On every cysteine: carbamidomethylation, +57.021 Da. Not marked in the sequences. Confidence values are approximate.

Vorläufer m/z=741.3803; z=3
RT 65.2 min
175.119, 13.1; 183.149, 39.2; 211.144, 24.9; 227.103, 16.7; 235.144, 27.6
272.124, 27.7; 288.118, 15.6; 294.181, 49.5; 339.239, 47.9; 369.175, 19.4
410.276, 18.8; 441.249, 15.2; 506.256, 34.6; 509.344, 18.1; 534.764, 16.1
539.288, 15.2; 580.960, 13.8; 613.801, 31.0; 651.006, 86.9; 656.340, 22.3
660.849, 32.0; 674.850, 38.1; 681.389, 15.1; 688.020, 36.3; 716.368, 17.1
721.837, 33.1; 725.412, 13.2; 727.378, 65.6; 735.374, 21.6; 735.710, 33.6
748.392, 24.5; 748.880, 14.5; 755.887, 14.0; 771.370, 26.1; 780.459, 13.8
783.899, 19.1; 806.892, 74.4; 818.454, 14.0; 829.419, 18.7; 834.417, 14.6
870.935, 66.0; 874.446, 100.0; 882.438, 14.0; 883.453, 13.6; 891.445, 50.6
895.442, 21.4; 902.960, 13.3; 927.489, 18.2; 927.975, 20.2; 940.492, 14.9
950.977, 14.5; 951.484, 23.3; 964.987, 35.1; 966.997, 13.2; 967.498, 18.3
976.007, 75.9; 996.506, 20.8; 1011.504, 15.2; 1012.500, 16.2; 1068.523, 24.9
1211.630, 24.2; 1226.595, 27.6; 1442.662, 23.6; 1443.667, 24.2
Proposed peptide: AAEPLKAVSEGTGHFATNFFK, very strong, 99%
Mods: none
Monoisotopic mass: 2221.1168 Da
Matched peaks:
ion	m/z
int(PL-CO)	183.149
int(PL)	211.144
int(EP)	227.103
b3	272.124
int(EGT)	288.118
y2	294.181
int(PLK)	339.239
b4	369.175
int(PLKA)	410.276
y3	441.249
y8(2+)	506.256
int(PLKAV)	509.344
y9(2+)	534.764
y11(2+)	613.801
y18(3+)	651.006
y5	656.340
b14(2+)	674.850
b7	681.389
y13(2+)	721.837
y6	727.378
precursor-H2O(3+)	735.374
precursor-NH3(3+)	735.710
b15(2+)	748.392
y14(2+)	771.370
b8	780.459
b16(2+)	783.899
y15(2+)	806.892
b17(2+)	834.417
y16(2+)	870.935
y7	874.446
b18-H2O(2+)	882.438
b18(2+)	891.445
y17(2+)	927.489
b19(2+)	964.987
y18-H2O(2+)	966.997
y18-NH3(2+)	967.498
y18(2+)	976.007
y8	1011.504
y8+i	1012.500
y9	1068.523
b13	1211.630
y11	1226.595
y13	1442.662
y13+i	1443.667

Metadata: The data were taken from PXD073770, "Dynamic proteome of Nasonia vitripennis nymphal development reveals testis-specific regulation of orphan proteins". Sample source (organism): Nasonia vitripennis. The proteins were cleaved with trypsin. Spectra from Q Exactive HF.